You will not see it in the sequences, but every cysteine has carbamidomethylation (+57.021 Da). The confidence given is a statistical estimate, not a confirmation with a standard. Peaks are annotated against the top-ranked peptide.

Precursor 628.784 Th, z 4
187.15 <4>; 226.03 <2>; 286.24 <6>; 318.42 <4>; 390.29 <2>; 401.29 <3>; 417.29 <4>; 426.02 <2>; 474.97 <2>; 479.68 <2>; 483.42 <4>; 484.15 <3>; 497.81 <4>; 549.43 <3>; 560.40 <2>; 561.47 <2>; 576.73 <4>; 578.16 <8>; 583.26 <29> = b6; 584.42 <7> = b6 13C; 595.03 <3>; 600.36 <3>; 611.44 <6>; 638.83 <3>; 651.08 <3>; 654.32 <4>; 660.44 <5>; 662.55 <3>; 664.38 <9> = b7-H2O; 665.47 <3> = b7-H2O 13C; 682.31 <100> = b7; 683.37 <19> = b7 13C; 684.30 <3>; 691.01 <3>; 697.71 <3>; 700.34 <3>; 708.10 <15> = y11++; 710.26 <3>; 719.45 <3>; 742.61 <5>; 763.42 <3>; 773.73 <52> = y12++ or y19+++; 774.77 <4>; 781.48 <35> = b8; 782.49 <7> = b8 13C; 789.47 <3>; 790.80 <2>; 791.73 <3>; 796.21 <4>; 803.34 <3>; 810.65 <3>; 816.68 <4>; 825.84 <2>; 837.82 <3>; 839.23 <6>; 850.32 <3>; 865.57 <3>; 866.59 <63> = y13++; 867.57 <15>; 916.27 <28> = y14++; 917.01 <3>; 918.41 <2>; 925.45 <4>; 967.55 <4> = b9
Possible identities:
1. HGTDDGVVWMNWQGSWYSMKK [probable, 90%]
PTMs: none
Chemical formula: C113H158N30O32S2
Calculated monoisotopic mass: 2511.1100 Da
Intensity explained: 67%
Cleavages seen: 5 of 20
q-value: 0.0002
Precursor neutral mass: 2511.107 Da

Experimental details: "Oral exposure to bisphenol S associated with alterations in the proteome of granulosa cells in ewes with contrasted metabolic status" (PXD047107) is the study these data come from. Organism: Ovis aries. Experimental condition: strain: Ile-de-France; material: granulosa cells from preovulatory follicles; fraction: gel band 1. Digestion was done with trypsin. Instrument: LTQ Orbitrap Velos. Fragment masses are of low resolution, good to about 0.5 m/z.